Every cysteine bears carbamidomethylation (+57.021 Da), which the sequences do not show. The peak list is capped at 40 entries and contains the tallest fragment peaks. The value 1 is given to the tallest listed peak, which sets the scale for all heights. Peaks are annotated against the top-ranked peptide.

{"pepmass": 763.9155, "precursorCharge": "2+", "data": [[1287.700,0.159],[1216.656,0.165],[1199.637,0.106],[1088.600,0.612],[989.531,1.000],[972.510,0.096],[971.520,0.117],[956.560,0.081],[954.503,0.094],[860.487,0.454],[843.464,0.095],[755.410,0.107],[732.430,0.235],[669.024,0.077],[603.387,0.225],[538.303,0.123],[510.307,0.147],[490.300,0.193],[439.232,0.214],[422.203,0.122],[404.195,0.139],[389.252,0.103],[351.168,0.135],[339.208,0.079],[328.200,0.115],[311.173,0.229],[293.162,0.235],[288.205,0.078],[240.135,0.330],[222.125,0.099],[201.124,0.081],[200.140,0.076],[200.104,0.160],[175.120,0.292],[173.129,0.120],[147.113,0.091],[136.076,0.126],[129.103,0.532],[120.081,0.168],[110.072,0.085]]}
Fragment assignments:
- 175.12: y1 +R
- 288.21: y2 +L
- 389.25: y3 +T
- 490.30: y4 +T
- 603.39: y5 +L
- 732.43: y6 +E
- 860.49: y7 +Q
- 989.53: y8 +E
- 1088.60: y9 +V
- 1216.66: y10 +Q
- 1287.70: y11 +A
- 240.14: b2 +(pyro)-QK
- 311.17: b3 +A
- 439.23: b4 +Q
- 538.30: b5 +V
- 843.46: y7-NH3
- 971.52: y8-H2O
- 972.51: y8-NH3
- 1199.64: y10-NH3
- 222.13: b2-H2O
- 293.16: b3-H2O
- 422.20: b4-NH3
- 510.31: a5
- 755.41: parent-NH3^2
- 200.10: int AQ
- 200.14: int KA
- 328.20: int KAQ
Interpretation: (pyro)-QKAQVEQELTTLR
Estimated confidence: 99%
Formula: C65H111N19O23
Matched intensity: 77%
Backbone bonds with an ion: 11 of 12
Organism: Homo sapiens
Order not shown by the fragments: Q1-K2

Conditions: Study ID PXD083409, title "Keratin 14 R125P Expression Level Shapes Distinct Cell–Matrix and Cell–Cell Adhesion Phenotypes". The sample was taken from Homo sapiens. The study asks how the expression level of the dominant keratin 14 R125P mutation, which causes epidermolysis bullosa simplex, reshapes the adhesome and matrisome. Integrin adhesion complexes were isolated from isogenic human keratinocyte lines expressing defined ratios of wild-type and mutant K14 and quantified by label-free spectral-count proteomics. Sample conditions: material: integrin adhesion complexes from keratinocytes; time: 72 h culture; extract: DTBP-crosslinked integrin adhesion complex isolation, in-gel trypsin digestion. Protein cleavage by trypsin. Data acquired on Q Exactive HF.